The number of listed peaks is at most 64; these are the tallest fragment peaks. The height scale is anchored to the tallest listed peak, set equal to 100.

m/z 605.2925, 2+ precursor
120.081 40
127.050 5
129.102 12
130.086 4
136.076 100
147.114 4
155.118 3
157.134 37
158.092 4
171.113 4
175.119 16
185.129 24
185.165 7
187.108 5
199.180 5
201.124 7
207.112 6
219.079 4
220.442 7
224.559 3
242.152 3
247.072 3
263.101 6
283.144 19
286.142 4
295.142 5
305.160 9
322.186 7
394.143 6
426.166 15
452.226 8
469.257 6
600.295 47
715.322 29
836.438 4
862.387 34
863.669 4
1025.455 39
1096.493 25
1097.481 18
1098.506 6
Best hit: IAYFDMFFR, 99%
Modified residues: none
Chemical formula: C60H80N12O13S
Backbone bonds with an ion: 8 of 8
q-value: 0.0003
Measured neutral mass: 1208.570 Da
Residues whose order the peaks leave open: none
Peak identities:
  175.119 y1
  322.186 y2
  469.257 y3
  600.295 y4
  715.322 y5
  862.387 y6
  1025.455 y7
  1096.493 y8
  185.129 b2
  158.092 y1-NH3
  305.160 y2-NH3
  452.226 y3-NH3
  157.134 a2
  263.101 int(FD)
  295.142 int(FF)
  394.143 int(FDM)
  426.166 int(YFD)
  120.081 F immonium
  136.076 Y immonium

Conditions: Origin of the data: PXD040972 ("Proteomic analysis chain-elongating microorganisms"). Recorded for this sample: organism: Clostridium kluyveri-dominated enrichment culture; material: cell pellet; medium: mineral medium. Digestion protease: trypsin. Instrument and fragmentation method: Q Exactive, HCD.